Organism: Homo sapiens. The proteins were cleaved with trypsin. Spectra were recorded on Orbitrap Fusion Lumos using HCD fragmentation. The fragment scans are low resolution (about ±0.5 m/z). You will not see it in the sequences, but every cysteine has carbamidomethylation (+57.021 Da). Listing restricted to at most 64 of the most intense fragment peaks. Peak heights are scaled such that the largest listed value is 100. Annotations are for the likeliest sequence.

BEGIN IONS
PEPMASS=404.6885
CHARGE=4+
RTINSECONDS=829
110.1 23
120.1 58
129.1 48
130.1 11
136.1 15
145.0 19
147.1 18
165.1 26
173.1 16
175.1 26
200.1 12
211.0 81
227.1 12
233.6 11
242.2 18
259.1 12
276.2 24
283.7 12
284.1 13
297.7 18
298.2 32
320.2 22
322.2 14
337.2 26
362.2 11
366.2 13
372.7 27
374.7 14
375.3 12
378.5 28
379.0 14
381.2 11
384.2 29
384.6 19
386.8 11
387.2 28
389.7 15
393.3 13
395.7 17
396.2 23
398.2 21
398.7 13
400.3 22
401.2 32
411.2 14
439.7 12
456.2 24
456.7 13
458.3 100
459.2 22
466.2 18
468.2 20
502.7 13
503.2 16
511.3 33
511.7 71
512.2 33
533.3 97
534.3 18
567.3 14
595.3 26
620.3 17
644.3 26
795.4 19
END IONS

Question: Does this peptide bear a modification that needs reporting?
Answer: Yes, the peptide bears carbamylation on the N-terminus.

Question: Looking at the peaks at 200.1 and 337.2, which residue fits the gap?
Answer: The match is histidine (H): gap 137.1, residue mass 137.1.

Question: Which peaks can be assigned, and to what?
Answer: 175.1 = y1, 401.2 = y3, 458.3 = y4, 595.3 = y5, 411.2 = y7^2, 439.7 = y8^2, 468.2 = y9^2, 200.1 = b1, 337.2 = b2, 466.2 = b3, 233.6 = b3^2, 297.7 = b4^2, 795.4 = b7, 398.2 = b7^2, 511.3 = b9^2, 320.2 = b2-NH3, 384.2 = y3-NH3 or y11^3, 110.1 = immonium H, 459.2 = y4 M+1

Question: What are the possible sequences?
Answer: [Carbamyl]-RHEQSGGPEHGPER [good, 85%]